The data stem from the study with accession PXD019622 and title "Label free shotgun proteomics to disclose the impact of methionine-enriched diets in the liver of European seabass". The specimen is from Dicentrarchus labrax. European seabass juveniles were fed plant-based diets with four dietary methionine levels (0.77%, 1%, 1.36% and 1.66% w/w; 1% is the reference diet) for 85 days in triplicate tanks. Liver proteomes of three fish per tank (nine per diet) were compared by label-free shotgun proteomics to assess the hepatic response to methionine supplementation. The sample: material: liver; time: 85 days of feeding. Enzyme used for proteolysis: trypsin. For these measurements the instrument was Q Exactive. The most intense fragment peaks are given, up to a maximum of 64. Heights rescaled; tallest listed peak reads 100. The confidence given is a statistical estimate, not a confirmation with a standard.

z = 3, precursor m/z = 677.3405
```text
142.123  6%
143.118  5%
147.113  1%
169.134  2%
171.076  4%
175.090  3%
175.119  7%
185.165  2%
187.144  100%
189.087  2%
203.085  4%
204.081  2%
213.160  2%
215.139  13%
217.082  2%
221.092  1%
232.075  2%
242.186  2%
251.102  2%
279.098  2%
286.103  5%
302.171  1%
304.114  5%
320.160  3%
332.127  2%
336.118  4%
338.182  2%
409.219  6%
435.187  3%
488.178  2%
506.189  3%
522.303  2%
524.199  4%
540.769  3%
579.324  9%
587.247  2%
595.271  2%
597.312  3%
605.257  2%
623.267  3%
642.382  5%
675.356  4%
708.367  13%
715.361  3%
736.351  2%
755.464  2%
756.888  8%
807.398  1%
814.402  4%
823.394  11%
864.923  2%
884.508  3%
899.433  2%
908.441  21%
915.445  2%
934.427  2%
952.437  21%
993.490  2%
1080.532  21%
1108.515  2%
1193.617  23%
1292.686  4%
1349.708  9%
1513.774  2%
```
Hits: {"TISTDYGVLKEDEGIAYR": "99%"}
Bond coverage: 16 of 17
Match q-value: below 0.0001
Organism: Dicentrarchus labrax
Order not shown by the fragments: T1-I2
What each peak is: 171.076 is internal ST-H2O, 175.119 is y1, 185.165 is internal VL-CO, 187.144 is a2, 189.087 is internal ST, 213.160 is internal VL, 215.139 is b2, 217.082 is internal TD, 221.092 is internal YG, 242.186 is internal LK, 251.102 is internal DY-CO, 279.098 is internal DY, 286.103 is internal STD-H2O, 302.171 is b3, 304.114 is internal STD, 320.160 is internal YGV, 336.118 is internal DYG, 338.182 is y2, 409.219 is y3, 435.187 is internal DYGV, 522.303 is y4, 540.769 is y9²⁺, 579.324 is y5, 597.312 is y10²⁺, 675.356 is y12²⁺, 708.367 is y6, 756.888 is y13²⁺, 814.402 is y14²⁺, 823.394 is y7, 864.923 is y15²⁺, 899.433 is y16-H2O²⁺, 908.441 is y16²⁺, 934.427 is y8-H2O, 952.437 is y8, 1080.532 is y9, 1193.617 is y10, 1292.686 is y11, 1349.708 is y12